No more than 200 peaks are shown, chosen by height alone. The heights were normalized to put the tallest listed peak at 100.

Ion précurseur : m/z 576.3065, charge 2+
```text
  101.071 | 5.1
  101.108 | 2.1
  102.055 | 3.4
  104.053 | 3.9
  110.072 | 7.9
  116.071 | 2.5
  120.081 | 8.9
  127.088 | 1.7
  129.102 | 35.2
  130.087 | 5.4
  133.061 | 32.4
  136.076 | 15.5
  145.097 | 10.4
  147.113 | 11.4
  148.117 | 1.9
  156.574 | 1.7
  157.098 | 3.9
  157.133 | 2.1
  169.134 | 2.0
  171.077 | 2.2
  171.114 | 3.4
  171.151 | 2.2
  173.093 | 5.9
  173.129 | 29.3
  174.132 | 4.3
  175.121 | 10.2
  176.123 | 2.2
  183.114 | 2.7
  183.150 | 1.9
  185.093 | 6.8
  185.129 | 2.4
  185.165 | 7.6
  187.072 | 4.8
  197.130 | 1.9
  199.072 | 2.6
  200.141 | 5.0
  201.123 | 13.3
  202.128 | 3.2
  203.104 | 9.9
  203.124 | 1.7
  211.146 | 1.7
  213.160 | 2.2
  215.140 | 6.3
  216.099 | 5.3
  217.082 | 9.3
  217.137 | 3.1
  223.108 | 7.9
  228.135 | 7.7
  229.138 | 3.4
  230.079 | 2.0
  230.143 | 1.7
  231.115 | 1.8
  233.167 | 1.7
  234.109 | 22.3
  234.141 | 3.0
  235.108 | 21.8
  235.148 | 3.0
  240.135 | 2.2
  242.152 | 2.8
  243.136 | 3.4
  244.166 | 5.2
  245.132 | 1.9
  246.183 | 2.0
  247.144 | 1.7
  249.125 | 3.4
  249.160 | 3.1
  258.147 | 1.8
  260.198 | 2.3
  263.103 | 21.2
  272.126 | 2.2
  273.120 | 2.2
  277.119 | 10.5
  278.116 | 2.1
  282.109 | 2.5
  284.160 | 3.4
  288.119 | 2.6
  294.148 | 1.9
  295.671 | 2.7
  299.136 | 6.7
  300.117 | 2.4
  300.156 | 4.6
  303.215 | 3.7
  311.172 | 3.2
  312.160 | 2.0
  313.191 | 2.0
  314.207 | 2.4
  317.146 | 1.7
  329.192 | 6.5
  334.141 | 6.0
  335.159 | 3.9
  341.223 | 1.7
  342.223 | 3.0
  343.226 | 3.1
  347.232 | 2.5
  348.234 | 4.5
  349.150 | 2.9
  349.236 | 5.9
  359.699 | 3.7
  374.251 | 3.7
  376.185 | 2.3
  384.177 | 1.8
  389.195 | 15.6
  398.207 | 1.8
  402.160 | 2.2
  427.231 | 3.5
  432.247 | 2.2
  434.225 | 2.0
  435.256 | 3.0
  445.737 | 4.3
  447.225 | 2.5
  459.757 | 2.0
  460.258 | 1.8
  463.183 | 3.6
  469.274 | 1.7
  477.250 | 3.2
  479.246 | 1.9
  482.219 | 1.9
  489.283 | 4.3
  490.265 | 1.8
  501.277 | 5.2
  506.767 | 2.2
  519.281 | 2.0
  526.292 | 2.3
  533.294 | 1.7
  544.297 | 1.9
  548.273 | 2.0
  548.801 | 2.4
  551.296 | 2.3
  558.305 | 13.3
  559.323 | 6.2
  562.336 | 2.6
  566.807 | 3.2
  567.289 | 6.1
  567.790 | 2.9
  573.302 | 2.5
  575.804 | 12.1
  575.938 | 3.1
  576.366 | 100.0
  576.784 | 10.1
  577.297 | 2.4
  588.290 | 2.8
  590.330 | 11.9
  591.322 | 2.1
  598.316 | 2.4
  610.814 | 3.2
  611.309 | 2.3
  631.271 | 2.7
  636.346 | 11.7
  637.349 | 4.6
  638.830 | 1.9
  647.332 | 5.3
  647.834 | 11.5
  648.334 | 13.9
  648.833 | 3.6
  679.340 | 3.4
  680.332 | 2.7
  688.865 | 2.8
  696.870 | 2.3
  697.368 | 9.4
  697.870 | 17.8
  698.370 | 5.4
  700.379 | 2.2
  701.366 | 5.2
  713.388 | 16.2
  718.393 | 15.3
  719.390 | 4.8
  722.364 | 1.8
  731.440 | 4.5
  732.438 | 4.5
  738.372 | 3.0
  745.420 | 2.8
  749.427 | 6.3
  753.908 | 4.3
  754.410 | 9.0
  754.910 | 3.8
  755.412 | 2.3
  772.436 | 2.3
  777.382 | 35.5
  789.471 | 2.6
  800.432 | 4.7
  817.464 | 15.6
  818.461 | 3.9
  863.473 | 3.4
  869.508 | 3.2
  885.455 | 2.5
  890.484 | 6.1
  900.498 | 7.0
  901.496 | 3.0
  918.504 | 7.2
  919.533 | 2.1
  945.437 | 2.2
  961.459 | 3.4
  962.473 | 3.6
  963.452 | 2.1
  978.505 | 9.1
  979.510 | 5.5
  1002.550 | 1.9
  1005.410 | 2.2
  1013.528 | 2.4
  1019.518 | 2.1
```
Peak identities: y1 +N = 133.061; y2 +T = 234.109; y3 +T = 335.159; y4 +V = 434.225; b4 = 477.250; b5 +L = 590.330; b5^2+ = 295.671; b6 +Q = 718.393; b6^2+ = 359.699; b7 +V = 817.464; b8 +T = 918.504; b8^2+ = 459.757; y2-H2O = 216.099; y2-NH3 = 217.082; y3-H2O = 317.146; b5-NH3 = 573.302; b6-H2O = 700.379; b6-NH3 = 701.366; b7-NH3 = 800.432; b8-H2O = 900.498; b9-H2O^2+ = 501.277; a1 = 101.108; a5 = 562.336; internal ALQ = 313.191; internal YNA = 349.150; internal NALQ = 427.231; imm(Q) = 101.071; imm(Y) = 136.076; b8^2+ M+1 = 460.258; b7 M+1 = 818.461; b8-H2O M+1 = 901.496
Suggested sequence: KYNALQVTTN (confidence 0.99)
Modifications: none
Molecular formula: C50H82N14O17
Monoisotopic mass: 1150.5982 Da
Precursor mass error: +0.2 ppm
Matched intensity: 18%
Bonds covered: 6 of 9
Organism: Methanococcus maripaludis
Termini: one end was not made by the enzyme
Order not fixed by the main ion series: K1-A4

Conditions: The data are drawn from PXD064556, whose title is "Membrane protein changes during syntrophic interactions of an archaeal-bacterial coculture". Organisms in this study: Nitratidesulfovibrio vulgaris str. Hildenborough and Methanococcus maripaludis S2. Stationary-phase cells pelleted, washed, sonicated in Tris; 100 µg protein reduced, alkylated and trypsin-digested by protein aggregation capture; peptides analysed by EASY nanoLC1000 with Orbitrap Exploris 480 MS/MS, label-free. Conditions of this sample: treatment: monoculture; material: whole cells; medium: CCMA medium, anaerobic, 37 °C; time: stationary phase. The digestion used trypsin. Peptides were fragmented with HCD and the spectra were recorded on Orbitrap Exploris 480.